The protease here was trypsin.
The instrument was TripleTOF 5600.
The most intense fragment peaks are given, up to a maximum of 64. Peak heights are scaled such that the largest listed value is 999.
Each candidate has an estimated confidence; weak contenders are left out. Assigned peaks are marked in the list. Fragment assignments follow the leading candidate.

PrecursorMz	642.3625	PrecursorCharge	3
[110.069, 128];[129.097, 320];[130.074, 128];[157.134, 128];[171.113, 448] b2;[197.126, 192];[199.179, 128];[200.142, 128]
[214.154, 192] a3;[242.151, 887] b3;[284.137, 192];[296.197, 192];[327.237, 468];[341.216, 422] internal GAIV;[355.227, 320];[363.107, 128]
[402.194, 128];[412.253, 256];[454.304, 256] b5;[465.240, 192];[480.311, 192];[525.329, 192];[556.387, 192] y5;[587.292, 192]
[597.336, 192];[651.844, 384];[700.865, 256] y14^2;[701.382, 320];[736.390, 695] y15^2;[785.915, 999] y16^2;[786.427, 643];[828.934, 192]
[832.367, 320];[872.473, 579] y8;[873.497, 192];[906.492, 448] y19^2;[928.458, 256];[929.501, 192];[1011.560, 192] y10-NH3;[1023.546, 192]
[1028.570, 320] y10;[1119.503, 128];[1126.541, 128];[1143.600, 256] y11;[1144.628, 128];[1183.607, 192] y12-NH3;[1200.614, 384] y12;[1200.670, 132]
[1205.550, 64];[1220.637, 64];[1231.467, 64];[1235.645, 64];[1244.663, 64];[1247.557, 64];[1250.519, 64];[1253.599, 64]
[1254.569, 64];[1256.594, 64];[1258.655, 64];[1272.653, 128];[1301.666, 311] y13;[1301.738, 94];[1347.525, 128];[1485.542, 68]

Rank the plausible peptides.
LGAIVAVTGDGVNDSPALKK
How sure: 0.99
Lower-ranked matches: none in contention

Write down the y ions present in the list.
y5, y8, y10, y11, y12, y13, y14, y15, y16 and y19.

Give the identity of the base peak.
The ion y16^2 gives the peak at m/z 785.915; it corresponds to the last 16 residues (VAVTGDGVNDSPALKK), charge 2+.

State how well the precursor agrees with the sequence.
Error +1.4 ppm vs. calculated m/z 642.3616.

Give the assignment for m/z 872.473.
The signal at m/z 872.473 is annotated y8: the last 8 residues (NDSPALKK), charge 1+.